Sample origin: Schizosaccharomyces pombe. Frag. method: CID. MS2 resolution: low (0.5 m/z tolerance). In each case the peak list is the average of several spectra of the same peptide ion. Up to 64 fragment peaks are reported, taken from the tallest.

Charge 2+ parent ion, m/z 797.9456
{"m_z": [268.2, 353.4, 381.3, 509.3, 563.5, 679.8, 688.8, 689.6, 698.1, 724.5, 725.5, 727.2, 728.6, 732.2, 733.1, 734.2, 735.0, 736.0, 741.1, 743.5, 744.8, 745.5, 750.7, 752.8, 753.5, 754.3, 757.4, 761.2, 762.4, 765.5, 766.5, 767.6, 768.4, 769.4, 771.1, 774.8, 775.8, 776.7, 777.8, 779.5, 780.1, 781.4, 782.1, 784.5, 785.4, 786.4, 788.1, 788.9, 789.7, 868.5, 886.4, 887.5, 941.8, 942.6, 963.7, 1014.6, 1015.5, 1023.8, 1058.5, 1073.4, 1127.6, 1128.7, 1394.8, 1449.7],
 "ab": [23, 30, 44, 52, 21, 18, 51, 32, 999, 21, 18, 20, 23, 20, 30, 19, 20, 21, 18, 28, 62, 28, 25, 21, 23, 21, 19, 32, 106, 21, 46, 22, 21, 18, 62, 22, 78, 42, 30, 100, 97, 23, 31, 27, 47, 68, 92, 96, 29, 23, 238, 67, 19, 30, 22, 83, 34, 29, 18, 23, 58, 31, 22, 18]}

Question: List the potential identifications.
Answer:
1. SIPGLLKPSTYGSFK	99%

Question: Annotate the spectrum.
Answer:
381.3,y3
563.5,b6-H2O
698.1,y13++
788.9,p-H2O++
868.5,y8-H2O
886.4,y8
887.5,y8 13C
1014.6,y9
1015.5,y9 13C
1127.6,y10
1128.7,y10 13C
1394.8,y13

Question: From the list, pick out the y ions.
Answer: y3, y8, y9, y10 and y13.

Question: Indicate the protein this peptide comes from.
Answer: Vacuolar transporter chaperone complex subunit 2 (vtc2, O13718), residues 573 to 587.